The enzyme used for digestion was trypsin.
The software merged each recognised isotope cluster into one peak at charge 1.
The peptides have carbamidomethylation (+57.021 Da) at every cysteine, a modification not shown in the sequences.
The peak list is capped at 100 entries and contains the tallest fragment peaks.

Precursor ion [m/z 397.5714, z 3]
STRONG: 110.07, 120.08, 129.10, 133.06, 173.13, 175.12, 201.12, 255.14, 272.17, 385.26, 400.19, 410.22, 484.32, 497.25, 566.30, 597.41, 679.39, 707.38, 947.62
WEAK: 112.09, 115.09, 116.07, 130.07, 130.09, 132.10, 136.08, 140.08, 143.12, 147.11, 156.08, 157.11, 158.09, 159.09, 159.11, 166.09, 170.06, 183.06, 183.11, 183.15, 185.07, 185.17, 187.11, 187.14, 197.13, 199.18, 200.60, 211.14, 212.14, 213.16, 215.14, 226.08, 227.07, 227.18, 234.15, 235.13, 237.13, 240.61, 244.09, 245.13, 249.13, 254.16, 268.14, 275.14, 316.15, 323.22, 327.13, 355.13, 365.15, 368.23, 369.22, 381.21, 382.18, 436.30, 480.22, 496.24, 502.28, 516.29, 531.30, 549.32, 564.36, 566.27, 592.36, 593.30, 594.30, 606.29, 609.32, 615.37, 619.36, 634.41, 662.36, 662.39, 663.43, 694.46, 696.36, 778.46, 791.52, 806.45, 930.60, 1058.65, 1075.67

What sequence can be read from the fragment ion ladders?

Precursor m/z 397.5714 at 3+ works out to 1189.692 Da neutral mass.

y series, read from the C-terminus, beginning at water plus a proton (19.018):
y1 175.12: +156.10 = R
y2 272.17: +97.05 = P
y3 385.26: +113.09 = L/I
y4 484.32: +99.06 = V
y5 597.41: +113.09 = L/I
y6 694.46: +97.05 = P
y7 791.52: +97.06 = P
y8 947.62: +156.10 = R
y9 1075.67: +128.05 = Q
Subtract the last y ion from the whole peptide (MH+): 115.03 = D

Beginning at a proton (1.007), read the b ions from the N-terminus:
b2 244.09: +243.08 = a gap, perhaps D + Q, or E + N, or G + W
b3 400.19: +156.10 = R
b4 497.25: +97.06 = P
b5 594.30: +97.05 = P
b6 707.38: +113.08 = L/I
b7 806.45: +99.07 = V
Spacing between the final b ion and MH+ minus water: 366.24 = an unresolved gap

Assigned peptide DQRPPLVIPR, theoretical mass 1189.693 Da. Telling L from I takes more than these masses.

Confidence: secure
What each peak is: imm. R-NH3 112.09; y1-H2O 157.11; y1-NH3 158.09; y1 175.12; internal PL-CO 183.15; internal LV-CO 185.17; b3++ 200.60; internal PL 211.14; internal LV 213.16; b2-H2O 226.08; b2-NH3 227.07; b4-NH3++ 240.61; b2 244.09; b4++ 249.13; y2-H2O 254.16; y2-NH3 255.14; y2 272.17; b3-H2O 382.18; y3 385.26; b3 400.19; b4-NH3 480.22; y4 484.32; b4 497.25; a5 566.30; b5 594.30; y5 597.41; a6 679.39; y6 694.46; b6 707.38; a7 778.46; y7 791.52; b7 806.45; y8-NH3 930.60; y8 947.62; y9-NH3 1058.65; y9 1075.67